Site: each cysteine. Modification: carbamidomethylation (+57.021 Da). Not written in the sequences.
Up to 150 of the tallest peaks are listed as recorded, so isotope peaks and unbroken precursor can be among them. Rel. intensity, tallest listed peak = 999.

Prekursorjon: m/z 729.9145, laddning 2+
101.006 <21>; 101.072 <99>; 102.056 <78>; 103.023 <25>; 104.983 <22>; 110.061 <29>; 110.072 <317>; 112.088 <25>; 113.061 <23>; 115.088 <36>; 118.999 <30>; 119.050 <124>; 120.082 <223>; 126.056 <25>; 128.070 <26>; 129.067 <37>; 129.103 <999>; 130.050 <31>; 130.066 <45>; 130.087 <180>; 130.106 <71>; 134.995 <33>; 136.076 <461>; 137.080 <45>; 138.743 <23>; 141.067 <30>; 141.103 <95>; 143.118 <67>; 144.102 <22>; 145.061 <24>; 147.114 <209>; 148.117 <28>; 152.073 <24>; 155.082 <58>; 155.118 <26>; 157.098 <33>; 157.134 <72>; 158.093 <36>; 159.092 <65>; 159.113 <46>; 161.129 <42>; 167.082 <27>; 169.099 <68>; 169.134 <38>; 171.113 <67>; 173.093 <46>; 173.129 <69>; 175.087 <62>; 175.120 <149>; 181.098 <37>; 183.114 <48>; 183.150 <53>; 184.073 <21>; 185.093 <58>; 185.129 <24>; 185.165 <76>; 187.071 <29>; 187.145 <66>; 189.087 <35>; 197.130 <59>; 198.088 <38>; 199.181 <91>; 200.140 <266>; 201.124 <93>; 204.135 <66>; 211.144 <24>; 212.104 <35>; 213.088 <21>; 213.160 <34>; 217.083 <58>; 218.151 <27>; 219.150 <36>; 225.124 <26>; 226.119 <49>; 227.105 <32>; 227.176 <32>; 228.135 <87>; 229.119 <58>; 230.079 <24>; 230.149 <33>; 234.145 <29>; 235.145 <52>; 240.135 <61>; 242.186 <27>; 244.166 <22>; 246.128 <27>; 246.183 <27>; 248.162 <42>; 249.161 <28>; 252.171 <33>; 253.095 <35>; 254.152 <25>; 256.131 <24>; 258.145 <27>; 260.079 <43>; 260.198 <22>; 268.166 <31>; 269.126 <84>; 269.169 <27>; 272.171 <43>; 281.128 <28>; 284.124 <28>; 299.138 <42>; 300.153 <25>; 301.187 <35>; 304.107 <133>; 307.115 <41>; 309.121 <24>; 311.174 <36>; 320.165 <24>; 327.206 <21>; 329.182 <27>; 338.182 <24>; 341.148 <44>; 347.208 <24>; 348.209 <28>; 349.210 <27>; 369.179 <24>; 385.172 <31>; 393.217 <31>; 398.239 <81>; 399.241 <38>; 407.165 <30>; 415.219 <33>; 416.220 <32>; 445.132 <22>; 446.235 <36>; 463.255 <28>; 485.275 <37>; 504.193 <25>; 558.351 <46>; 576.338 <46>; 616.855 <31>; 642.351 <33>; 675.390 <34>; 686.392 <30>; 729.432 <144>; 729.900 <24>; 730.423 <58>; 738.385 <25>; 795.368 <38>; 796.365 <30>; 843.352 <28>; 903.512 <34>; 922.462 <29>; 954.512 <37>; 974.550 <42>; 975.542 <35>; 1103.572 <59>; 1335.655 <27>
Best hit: NLKEAIDVLNTTK
Est. probability: 0.90
Modifications: none | Formula: C63H111N17O22 | Monoisotopic mass: 1457.8090 Da | Precursor error: +3.8 ppm | Precursor neutral mass: 1457.814 Da | Order not fixed by the main ion series: N1-L2, K3-E4, I6-V8, N10-T11
Interpreted peaks: 102.06 (Imm-E), 129.10 (y1-H2O), 130.09 (y1-NH3), 147.11 (y1), 148.12 (y1 M+1), 200.14 (a2), 228.14 (b2), 230.15 (y2-H2O), 248.16 (y2), 463.26 (y4), 485.28 (b4), 576.34 (y5), 903.51 (y8), 974.55 (y9)

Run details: The study covers Candidatus Kuenenia stuttgartensis and Candidatus Brocadia sapporoensis. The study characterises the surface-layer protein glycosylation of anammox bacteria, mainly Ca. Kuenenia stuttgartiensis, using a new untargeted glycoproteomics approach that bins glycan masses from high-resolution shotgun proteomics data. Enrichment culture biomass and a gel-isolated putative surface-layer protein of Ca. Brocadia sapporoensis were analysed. Proteolytic enzyme: trypsin. Note that the data were acquired on Q Exactive with HCD fragmentation.